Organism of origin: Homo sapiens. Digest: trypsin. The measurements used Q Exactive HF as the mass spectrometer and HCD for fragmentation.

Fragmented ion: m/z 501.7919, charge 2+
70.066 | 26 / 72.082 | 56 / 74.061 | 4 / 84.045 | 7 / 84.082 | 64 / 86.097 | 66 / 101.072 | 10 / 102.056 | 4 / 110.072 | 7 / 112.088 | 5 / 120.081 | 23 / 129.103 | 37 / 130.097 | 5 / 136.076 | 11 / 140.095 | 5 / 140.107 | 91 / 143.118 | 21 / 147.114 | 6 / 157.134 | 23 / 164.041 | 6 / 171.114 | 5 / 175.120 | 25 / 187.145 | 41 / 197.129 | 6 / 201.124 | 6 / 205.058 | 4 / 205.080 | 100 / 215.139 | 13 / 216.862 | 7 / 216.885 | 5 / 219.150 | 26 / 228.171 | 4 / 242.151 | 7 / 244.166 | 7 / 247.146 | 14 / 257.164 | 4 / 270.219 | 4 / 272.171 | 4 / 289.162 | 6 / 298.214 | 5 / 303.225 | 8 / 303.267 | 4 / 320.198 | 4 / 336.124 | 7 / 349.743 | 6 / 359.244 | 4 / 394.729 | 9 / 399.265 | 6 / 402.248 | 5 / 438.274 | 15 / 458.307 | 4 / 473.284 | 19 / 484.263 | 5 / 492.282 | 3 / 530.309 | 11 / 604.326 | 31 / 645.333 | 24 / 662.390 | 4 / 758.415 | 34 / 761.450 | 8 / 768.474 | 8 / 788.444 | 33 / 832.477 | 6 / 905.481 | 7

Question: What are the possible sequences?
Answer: TLK[+56.0262]MAINR (prob. 90%)

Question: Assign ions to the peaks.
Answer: L/I immonium = 86.097; a2 = 187.145; y6 = 788.444; y5 = 604.326; y1 = 175.120; y4 = 473.284; b2 = 215.139; b4 = 530.309; y6^2+ = 394.729; y2 = 289.162; b2-H2O = 197.129; b3 = 399.265; y3 = 402.248; R-NH3 immonium = 112.088; a1 = 74.061

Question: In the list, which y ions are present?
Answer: y1, y2, y3, y4, y5 and y6.